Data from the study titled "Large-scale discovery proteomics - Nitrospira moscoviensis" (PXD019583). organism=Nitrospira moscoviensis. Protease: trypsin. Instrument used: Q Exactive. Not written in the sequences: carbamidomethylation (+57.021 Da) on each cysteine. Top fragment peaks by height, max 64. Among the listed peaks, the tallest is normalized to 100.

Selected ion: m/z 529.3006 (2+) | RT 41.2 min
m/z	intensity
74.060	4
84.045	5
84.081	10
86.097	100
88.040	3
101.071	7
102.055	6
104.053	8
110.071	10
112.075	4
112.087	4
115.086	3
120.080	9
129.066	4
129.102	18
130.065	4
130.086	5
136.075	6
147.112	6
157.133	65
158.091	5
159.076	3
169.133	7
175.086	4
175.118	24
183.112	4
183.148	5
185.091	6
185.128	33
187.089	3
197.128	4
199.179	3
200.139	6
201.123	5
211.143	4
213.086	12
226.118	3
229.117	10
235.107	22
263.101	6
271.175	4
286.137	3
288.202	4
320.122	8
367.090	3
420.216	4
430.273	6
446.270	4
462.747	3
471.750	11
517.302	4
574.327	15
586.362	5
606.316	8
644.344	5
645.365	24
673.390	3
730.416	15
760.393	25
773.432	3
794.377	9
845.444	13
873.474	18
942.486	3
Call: AILDAGAGTIR (prob. 0.99)
Modifications: none; Molecular formula: C45H80N14O15; Mass error: -5.8 ppm; Matched intensity: 56%; Bond coverage: 8 of 10; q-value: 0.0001; Taxon: Nitrospira moscoviensis; Precursor neutral mass: 1056.587 Da; Order not shown by the fragments: A1-I2, G8-T9
Annotated peaks: 74.060 (imm. T), 86.097 (imm. L/I), 88.040 (imm. D), 101.071 (internal AG-CO), 112.087 (imm. R-NH3), 129.066 (internal AG), 157.133 (a2), 158.091 (y1-NH3), 159.076 (internal GT), 175.118 (y1), 185.128 (b2), 201.123 (internal LD-CO), 229.117 (internal LD), 271.175 (y2-NH3), 288.202 (y2), 446.270 (y4), 517.302 (y5), 574.327 (y6), 645.365 (y7), 760.393 (y8), 873.474 (y9)
Probable second peptide in the scan: LPDGSGVAALR, 2+, precursor 528.29. Ions: 211.143 (b2), 430.273 (y4), 586.362 (y6), 730.416 (y8), 845.444 (y9)